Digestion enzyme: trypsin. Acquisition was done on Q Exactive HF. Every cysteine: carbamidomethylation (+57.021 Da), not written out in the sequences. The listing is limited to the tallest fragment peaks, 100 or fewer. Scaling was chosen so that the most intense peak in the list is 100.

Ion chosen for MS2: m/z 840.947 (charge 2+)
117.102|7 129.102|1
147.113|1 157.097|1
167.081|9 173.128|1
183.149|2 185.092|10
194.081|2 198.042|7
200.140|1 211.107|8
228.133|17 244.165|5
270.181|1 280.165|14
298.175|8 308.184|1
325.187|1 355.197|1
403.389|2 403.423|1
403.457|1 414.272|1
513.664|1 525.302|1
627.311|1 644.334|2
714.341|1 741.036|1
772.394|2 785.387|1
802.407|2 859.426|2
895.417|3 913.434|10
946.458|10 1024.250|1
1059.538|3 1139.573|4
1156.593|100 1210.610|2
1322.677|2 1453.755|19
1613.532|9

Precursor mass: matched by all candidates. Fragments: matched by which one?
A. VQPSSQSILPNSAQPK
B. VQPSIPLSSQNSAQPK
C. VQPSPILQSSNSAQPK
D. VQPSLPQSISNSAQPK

B; VQPSIPLSSQNSAQPK.

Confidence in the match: secure
Fragment ions: y1-18 129.102; y1 147.113; int PS-28 157.097; int PS-18 167.081; int PS 185.092; a2 200.140; b2-17 211.107; b2 228.133; y2 244.165; int PSI-18 280.165; int PSI 298.175; b3 325.187; y3-17 355.197; b5 525.302; y6-17 627.311; y6 644.334; y7 772.394; y8 859.426; y9 946.458; y10 1059.538; y11-17 1139.573; y11 1156.593; y14 1453.755